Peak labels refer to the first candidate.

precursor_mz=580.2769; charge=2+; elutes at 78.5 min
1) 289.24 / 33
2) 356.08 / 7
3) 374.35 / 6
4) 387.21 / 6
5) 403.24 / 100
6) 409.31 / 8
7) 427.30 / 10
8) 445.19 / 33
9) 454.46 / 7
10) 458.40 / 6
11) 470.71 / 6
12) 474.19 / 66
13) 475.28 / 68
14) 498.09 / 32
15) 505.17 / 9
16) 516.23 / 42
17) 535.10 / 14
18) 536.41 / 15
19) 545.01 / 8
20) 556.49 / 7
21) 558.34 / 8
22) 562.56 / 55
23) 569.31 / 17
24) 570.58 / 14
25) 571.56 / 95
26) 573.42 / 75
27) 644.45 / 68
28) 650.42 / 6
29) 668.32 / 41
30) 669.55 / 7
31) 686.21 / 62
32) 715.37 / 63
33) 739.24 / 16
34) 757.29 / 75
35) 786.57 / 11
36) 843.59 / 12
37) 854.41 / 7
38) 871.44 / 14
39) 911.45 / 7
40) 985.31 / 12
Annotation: [(289.24, "y3"), (356.08, "b5-H2O"), (374.35, "b5"), (403.24, "y4"), (427.30, "b6-H2O"), (445.19, "b6"), (474.19, "y5"), (516.23, "b7"), (556.49, "y6-NH3"), (569.31, "b8-H2O"), (571.56, "parent-H2O++"), (573.42, "y6"), (644.45, "y7"), (668.32, "b9-H2O"), (686.21, "b9"), (715.37, "y8"), (739.24, "b10-H2O"), (757.29, "b10"), (786.57, "y9"), (843.59, "y10"), (854.41, "b11-NH3"), (871.44, "b11"), (911.45, "b12-NH3"), (985.31, "b13")]
Call: GGDSGAAAVANGGR
Match confidence: very strong, 99%
Alternative assignments: none
Modified residues: none; Monoisotopic mass: 1158.5378 Da; Precursor mass error: +1.3 ppm; Explained intensity: 77%; Bonds covered: 9 of 13; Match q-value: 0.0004; Protein match: Major ampullate spidroin 3B variant 2 (MaSp3B2, A0A8X7BMF5); Residues: 246-259; Species: Trichonephila clavipes; Measured neutral mass: 1158.539 Da; Residues whose order the peaks leave open: G1-S4

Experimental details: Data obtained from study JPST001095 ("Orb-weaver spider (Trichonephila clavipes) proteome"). The sample derives from Trichonephila clavipes. Proteomic characterisation of dragline silk from the orb-weaver spider Trichonephila clavipes. Three silk samples were each injected twice; there are no experimental groups. Sample conditions: material: dragline silk. Digestion: trypsin. Instrument | LTQ Orbitrap. Expect fragment mass errors of up to 0.5 m/z.